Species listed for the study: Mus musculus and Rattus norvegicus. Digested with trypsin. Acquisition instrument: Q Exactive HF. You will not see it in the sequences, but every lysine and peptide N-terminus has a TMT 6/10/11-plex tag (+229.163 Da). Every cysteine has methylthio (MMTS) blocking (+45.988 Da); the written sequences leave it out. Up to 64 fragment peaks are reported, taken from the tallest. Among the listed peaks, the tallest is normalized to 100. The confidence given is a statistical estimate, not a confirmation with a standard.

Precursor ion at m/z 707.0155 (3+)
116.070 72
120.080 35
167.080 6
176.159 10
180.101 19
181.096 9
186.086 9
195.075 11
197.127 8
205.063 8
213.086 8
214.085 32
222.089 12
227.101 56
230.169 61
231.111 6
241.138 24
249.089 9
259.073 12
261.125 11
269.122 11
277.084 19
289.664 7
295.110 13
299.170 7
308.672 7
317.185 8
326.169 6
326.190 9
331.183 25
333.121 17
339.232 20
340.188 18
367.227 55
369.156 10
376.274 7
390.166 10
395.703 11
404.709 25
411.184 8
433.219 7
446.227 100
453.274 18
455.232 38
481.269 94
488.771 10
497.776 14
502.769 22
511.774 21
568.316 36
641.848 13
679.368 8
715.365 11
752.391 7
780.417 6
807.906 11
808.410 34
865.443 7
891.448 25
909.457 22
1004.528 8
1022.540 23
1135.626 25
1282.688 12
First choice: HNPTETILFM(+15.99)GQLM(+15.99)EP
ID confidence: 99%
Alternatives: none
Molecular formula: C90[13C]4H148N21[15N]O29S2 | Precursor error: -3.9 ppm | Cleavages seen: 12 of 15 | Protein match: Plasminogen activator inhibitor 1 (Serpine1, P20961) | Protein positions: 387-402 | Protein's organism: Rattus norvegicus | Precursor neutral mass: 2118.025 Da | Stretches of unproven order: G11-Q12, L13-E15
Ion assignments: 116.070 y1; 367.227 b1; 481.269 b2; 241.138 b2 2+; 289.664 b3 2+; 679.368 b4; 340.188 b4 2+; 808.410 b5; 404.709 b5 2+; 909.457 b6; 455.232 b6 2+; 1022.540 b7; 511.774 b7 2+; 1135.626 b8; 568.316 b8 2+; 1282.688 b9; 641.848 b9 2+; 715.365 b10 2+; 807.906 b12 2+; 227.101 y2-H2O; 331.183 b4-H2O 2+; 395.703 b5-H2O 2+; 891.448 b6-H2O; 446.227 b6-H2O 2+; 1004.528 b7-H2O; 502.769 b7-H2O 2+; 339.232 a1; 453.274 a2; 780.417 a5; 186.086 int(GQ); 205.063 int(M(+15.99)G); 249.089 int(M(+15.99)E-CO); 259.073 int(M(+15.99)E-H2O); 261.125 int(LM(+15.99)); 277.084 int(M(+15.99)E); 295.110 int(FM(+15.99)); 299.170 int(GQL); 333.121 int(M(+15.99)GQ); 390.166 int(LM(+15.99)E); 120.080 Imm-F; 230.169 whole tag